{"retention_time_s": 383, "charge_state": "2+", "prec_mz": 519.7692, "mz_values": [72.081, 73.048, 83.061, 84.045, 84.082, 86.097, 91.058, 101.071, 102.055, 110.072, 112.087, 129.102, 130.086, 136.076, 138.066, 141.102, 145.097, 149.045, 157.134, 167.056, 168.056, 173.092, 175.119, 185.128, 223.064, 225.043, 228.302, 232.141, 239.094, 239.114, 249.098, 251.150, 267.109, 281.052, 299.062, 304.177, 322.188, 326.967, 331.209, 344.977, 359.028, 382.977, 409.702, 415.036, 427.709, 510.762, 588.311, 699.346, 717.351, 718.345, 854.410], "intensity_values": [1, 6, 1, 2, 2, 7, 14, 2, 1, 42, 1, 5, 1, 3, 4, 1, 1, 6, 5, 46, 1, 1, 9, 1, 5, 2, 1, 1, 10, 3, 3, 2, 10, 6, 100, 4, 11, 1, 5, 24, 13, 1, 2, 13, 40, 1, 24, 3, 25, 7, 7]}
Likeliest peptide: ALHEGAEVGR (prob. 99%)
Theoretical neutral mass: 1037.5254 Da | Precursor mass error: -1.5 ppm | Explained intensity: 39% | Cleavages seen: 6 of 9 | Protein: Lipoprotein (MXAN_2563, Q1D991) | Precursor neutral mass: 1037.524 Da
Annotation:
immonium V 72.08
immonium E-18 84.05
immonium L/I 86.10
immonium E 102.06
immonium H 110.07
immonium R-17 112.09
a2 157.13
y1 175.12
b2 185.13
y2 232.14
b3-18 304.18
b3 322.19
y3 331.21
y8^2 427.71
prec-18^2 510.76
y6 588.31
y7-18 699.35
y7 717.35
y8 854.41

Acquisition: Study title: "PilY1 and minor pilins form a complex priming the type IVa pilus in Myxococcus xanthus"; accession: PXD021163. The origin of the sample is Myxococcus xanthus DK 1622. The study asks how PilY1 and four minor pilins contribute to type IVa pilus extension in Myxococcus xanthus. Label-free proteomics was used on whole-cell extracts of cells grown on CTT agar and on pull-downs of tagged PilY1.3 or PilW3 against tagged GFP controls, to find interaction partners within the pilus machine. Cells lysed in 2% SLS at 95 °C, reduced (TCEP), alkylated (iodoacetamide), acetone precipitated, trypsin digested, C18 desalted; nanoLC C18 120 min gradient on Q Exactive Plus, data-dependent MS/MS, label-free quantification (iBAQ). Recorded for this sample: strain: DK1622 derivative. The protease here was trypsin.